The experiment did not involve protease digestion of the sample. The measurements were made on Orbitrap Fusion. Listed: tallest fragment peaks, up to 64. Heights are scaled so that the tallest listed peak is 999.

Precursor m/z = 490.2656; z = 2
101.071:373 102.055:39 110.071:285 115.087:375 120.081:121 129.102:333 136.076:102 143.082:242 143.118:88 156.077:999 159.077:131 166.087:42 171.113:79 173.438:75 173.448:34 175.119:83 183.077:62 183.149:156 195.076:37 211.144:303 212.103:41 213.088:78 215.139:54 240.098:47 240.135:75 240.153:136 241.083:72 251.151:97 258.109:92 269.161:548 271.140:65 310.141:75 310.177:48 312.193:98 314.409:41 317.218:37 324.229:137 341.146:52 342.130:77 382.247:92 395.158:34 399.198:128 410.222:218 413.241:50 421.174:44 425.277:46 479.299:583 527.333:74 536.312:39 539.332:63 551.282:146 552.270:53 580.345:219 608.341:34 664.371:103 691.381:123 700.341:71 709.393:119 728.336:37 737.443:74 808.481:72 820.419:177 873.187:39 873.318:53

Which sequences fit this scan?
  AAQETPLLH (prob. 99%)

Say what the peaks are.
* 156.077 = y1
* 269.161 = y2
* 382.247 = y3
* 479.299 = y4
* 240.153 = y4^2
* 580.345 = y5
* 709.393 = y6
* 143.082 = b2
* 271.140 = b3
* 251.151 = y2-H2O
* 691.381 = y6-H2O
* 820.419 = y7-NH3
* 410.222 = y7-H2O^2
* 115.087 = a2
* 183.149 = int. PL-CO
* 211.144 = int. PL
* 240.098 = int. QE-H2O
* 258.109 = int. QE
* 312.193 = int. TPL
* 324.229 = int. PLL
* 425.277 = int. TPLL
* 101.071 = immonium Q
* 102.055 = immonium E
* 110.071 = immonium H

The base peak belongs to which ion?
m/z 156.077 corresponds to y1, i.e. the last residue (H), charge 1+.

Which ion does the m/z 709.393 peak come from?
The peak at m/z 709.393 is assigned to y6, which represents the last 6 residues (ETPLLH), charge 1+.